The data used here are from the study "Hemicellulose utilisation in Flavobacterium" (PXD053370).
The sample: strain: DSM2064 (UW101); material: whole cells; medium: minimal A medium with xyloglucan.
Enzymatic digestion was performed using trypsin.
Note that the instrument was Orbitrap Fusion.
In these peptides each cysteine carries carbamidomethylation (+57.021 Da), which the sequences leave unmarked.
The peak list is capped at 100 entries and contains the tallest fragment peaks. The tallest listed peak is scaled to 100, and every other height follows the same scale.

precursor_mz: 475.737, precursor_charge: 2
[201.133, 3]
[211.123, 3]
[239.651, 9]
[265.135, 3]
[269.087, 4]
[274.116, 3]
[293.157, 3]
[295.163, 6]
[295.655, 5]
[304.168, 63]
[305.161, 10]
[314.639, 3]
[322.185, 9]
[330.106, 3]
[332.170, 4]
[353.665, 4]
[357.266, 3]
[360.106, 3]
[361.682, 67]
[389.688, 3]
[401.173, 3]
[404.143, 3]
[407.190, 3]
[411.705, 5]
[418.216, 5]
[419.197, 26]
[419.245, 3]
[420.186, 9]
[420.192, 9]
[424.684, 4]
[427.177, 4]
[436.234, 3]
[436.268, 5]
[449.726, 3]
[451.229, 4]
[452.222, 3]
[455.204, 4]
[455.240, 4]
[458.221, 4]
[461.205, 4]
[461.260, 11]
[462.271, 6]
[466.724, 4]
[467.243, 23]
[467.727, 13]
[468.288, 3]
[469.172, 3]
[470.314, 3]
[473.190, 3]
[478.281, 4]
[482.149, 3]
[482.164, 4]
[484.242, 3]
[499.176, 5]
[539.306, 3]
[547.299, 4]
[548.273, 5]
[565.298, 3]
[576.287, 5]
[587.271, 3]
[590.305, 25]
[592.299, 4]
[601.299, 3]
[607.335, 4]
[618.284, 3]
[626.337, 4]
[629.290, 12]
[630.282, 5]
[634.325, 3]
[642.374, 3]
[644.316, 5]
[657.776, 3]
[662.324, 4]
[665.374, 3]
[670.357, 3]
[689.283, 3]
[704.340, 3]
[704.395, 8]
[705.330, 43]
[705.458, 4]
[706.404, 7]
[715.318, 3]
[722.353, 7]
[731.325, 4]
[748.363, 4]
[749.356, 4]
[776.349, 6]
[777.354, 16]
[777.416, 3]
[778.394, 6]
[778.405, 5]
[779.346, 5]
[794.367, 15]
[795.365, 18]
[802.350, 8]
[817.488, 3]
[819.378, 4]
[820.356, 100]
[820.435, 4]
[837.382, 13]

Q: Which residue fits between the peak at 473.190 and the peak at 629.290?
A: The gap amounts to 156.100; the matching residue is arginine (R) at residue mass 156.101.

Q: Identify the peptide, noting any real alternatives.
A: IDDERFR (confident)

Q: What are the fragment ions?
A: 820.356: y6-17; 361.682: y5^2; 304.168: y4^2; 705.330: y5-17; 419.197: y6^2; 590.305: y4-17; 837.382: y6; 629.290: b5; 461.260: y3-17; 305.161: y2-17; 322.185: y2; 722.353: y5; 295.163: y4-18^2; 776.349: b6; 295.655: y4-17^2; 819.378: y6-18; 607.335: y4; 478.281: y3; 466.724: prec-18^2; 748.363: a6; 473.190: b4; 704.340: y5-18; 360.106: internal DDE

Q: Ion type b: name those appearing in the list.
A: b4, b5 and b6.

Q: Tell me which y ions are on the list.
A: y2, y3, y4, y5 and y6.